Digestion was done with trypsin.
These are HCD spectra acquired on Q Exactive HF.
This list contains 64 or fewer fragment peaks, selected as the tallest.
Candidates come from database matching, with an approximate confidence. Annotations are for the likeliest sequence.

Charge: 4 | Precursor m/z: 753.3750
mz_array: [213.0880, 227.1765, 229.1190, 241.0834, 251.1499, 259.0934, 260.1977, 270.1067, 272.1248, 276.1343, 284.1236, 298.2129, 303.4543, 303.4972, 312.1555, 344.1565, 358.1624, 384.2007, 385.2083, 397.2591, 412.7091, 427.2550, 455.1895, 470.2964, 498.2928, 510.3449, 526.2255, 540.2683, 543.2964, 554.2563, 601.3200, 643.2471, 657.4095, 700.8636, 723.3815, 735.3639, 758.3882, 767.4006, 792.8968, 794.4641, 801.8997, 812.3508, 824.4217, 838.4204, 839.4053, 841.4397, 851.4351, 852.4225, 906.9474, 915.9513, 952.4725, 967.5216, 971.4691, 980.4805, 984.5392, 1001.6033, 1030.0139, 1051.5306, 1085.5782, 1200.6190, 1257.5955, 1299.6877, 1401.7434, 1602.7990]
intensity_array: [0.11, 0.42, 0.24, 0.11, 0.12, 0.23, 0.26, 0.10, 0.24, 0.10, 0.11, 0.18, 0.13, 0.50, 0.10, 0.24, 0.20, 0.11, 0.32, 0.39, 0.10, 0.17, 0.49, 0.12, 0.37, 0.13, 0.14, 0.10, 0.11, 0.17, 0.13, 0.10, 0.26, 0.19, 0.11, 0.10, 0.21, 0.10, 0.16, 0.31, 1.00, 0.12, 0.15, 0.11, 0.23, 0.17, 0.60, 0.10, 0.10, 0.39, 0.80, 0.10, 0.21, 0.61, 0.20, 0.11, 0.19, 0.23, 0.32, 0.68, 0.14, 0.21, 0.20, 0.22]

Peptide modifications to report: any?
Yes, this peptide has oxidation to kynurenine on W21.

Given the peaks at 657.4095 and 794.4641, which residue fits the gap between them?
Delta = 137.0546; match: histidine (H) (residue mass 137.0589).

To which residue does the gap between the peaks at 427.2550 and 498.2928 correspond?
The residue mass of alanine (A) is 71.0371, which matches the gap of 71.0378.

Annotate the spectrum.
260.1977  y2
397.2591  y3
510.3449  y4
657.4095  y5
794.4641  y6
984.5392  y7
1085.5782  y8
543.2964  y8²⁺
1200.6190  y9
1299.6877  y10
700.8636  y11²⁺
758.3882  y12²⁺
1602.7990  y13
801.8997  y13²⁺
851.4351  y14²⁺
915.9513  y15²⁺
980.4805  y16²⁺
1030.0139  y17²⁺
227.1765  b2
298.2129  b3
427.2550  b4
498.2928  b5
767.4006  b8
824.4217  b9
952.4725  b10
1051.5306  b11
967.5216  y7-NH3
792.8968  y13-H2O²⁺
906.9474  y15-H2O²⁺
971.4691  y16-H2O²⁺
470.2964  a5
213.0880  internal PD
229.1190  internal VE
241.0834  internal EE-H2O
251.1499  internal IH
259.0934  internal EE
270.1067  internal PDG
272.1248  internal AEA
284.1236  internal APD
358.1624  internal VEE
385.2083  internal LAEA
455.1895  internal PDGGQ
554.2563  internal PDGGQV

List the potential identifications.
ILAEAPDGGQVEEVSDTVDTW(+3.99)HFIHLK (good)